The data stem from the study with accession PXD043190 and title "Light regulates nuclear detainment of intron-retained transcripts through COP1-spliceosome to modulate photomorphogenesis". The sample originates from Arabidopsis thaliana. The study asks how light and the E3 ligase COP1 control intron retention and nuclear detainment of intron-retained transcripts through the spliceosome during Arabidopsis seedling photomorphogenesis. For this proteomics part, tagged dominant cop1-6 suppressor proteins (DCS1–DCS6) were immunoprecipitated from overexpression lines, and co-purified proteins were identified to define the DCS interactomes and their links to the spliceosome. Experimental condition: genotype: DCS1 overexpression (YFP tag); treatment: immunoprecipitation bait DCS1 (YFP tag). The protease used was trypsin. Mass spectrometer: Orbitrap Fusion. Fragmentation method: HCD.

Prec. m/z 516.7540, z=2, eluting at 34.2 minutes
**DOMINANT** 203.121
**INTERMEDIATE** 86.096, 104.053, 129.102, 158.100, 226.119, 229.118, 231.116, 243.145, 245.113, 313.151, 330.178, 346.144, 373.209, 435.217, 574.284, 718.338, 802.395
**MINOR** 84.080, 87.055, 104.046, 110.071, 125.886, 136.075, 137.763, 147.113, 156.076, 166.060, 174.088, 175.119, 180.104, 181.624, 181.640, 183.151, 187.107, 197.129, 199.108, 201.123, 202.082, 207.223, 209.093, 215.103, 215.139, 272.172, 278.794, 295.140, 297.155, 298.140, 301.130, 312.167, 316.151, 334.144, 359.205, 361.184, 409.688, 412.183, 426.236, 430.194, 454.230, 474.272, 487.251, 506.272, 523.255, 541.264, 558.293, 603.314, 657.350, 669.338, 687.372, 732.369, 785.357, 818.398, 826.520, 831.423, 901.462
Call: MVDLSNKPE, confident
Molecular formula: C43H73N11O16S; Intensity explained: 57%; Backbone bonds with an ion: 7 of 8; Observed mass: 1031.493 Da; Peptide ends: one end was not made by the enzyme; Order not shown by the fragments: P8-E9
Matched peaks: immonium K-NH3 at 84.080, immonium L/I at 86.096, immonium N at 87.055, immonium M at 104.053, int(SN-CO) at 174.088, int(VD-CO) at 187.107, int(LS) at 201.123, int(SN) at 202.082, a2 at 203.121, int(VD) at 215.103, int(DL) at 229.118, b2 at 231.116, int(NK) at 243.145, y2 at 245.113, int(DLS-H2O) at 298.140, int(SNK-H2O) at 312.167, int(DLS) at 316.151, int(SNK) at 330.178, b3 at 346.144, y3 at 373.209, int(DLSN) at 430.194, y4 at 487.251, y5 at 574.284, y6 at 687.372, y7 at 802.395, y8 at 901.462